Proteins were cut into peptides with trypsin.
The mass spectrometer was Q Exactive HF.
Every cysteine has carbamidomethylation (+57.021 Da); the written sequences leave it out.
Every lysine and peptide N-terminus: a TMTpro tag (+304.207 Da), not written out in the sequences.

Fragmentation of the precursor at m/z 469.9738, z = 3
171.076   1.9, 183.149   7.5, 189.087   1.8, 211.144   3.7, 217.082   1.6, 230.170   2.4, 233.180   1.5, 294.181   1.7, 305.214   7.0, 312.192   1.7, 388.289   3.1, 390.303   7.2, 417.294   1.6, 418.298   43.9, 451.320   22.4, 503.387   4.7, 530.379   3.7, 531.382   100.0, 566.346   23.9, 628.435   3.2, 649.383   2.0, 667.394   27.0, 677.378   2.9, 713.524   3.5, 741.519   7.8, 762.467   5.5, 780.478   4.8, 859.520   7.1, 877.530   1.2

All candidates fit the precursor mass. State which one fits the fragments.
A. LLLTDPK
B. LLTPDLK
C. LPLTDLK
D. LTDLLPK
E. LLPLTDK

E (LLPLTDK). The number of matched b and y ions is 4 for A, 4 for B, 4 for C, 2 for D and 9 for E.

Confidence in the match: 0.99
Fragment annotation: {"internal-LP-CO": 183.149, "internal-TD-CO": 189.087, "internal-LP": 211.144, "internal-TD": 217.082, "internal-PLT-H2O": 294.181, "intact tag": 305.214, "internal-PLT": 312.192, "a1": 390.303, "b1": 418.298, "y1": 451.320, "a2": 503.387, "b2": 531.382, "y2": 566.346, "b3": 628.435, "y3-H2O": 649.383, "y3": 667.394, "a4": 713.524, "b4": 741.519, "y4-H2O": 762.467, "y4": 780.478, "y5-H2O": 859.520, "y5": 877.530}